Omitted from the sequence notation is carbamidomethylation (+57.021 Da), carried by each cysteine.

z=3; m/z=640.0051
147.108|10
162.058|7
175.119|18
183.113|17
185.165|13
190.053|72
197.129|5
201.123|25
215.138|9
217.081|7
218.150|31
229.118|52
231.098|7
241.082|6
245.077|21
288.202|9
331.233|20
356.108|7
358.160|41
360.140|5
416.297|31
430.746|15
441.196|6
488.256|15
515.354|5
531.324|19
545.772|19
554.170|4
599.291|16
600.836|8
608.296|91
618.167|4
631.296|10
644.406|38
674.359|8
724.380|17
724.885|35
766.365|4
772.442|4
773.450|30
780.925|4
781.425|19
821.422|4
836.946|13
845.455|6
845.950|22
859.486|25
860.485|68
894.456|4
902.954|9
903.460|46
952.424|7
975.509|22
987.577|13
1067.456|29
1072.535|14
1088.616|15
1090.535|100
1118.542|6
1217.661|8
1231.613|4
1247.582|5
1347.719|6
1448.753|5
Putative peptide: IDELTEETKSQEAIIAK (0.99)
Mods: none | Theoretical neutral mass: 1916.9943 Da | Mass error: -0.4 ppm | Matched intensity: 28% | Bond coverage: 13 of 16 | From protein: Uncharacterized protein (SMACR_03465, A0A8S8ZXP4) | Position in protein: 588-604 | Measured neutral mass: 1916.993 Da | Residues the ladder does not order: T5-E6, A13-I14, A16-K17
Peak assignments:
- a2, 201.123
- y2, 218.150
- b2, 229.118
- y3, 331.233
- b3, 358.160
- internal-TEE, 360.140
- y5, 515.354
- y11-NH3++, 600.836
- y6, 644.406
- y13++, 724.380
- y7, 772.442
- y14++, 780.925
- y15-NH3++, 836.946
- y15++, 845.455
- y8, 859.486
- y16-NH3++, 894.456
- y16++, 902.954
- y9, 987.577
- y10, 1088.616
- y11, 1217.661

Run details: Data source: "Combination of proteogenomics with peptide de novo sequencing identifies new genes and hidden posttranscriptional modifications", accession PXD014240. Derived from Sordaria macrospora. Conditions of this sample: strain: R19027 (wild type); genotype: wild type; genome: PRJNA391581; material: mycelium; time: 7 days; medium: BMM liquid medium; method: trypsin digestion, pH 8. Proteins were digested with trypsin.